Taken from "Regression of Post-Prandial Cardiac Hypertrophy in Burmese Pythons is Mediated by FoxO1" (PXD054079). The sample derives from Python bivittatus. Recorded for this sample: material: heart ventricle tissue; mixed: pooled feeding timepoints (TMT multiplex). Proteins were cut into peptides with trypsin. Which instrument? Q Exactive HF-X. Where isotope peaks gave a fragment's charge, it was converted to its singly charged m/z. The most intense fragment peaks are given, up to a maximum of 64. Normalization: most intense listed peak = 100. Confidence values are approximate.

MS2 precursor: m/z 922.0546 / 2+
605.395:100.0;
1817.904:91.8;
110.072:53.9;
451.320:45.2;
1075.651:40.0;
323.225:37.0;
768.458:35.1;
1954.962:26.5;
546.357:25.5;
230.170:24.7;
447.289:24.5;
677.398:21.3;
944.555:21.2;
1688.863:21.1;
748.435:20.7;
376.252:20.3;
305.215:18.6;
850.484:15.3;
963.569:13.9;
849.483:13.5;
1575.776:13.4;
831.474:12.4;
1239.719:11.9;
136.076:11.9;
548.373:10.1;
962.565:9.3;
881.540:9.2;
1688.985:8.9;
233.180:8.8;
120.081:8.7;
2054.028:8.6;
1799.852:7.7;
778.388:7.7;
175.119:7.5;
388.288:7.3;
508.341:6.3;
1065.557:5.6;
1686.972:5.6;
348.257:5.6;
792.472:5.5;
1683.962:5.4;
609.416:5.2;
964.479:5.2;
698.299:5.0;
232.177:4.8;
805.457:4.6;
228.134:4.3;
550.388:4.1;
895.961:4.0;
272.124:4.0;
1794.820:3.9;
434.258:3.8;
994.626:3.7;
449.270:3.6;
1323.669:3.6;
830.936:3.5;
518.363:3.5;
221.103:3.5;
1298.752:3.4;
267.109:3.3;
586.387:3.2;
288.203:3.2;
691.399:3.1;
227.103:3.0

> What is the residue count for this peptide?
Peptide length = 12 residues.

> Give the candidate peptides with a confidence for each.
(tmtpro)-AAVMATLLYPGK(tmtpro)
Estimated probability: 0.99
Alternative assignments: n/a

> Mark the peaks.
136.076 [imm Y]; 305.215 [tag ion]; 348.257 [a1]; 376.252 [b1]; 447.289 [b2]; 451.320 [y1]; 508.341 [y2]; 518.363 [a3]; 546.357 [b3]; 605.395 [y3]; 677.398 [b4]; 748.435 [b5]; 768.458 [y4]; 831.474 [b6-18]; 849.483 [b6]; 881.540 [y5]; 944.555 [b7-18]; 962.565 [b7]; 994.626 [y6]; 1075.651 [b8]

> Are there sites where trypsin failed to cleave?
Missed sites: 0.

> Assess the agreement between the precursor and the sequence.
Theoretical m/z 922.0540; mass error +0.7 ppm.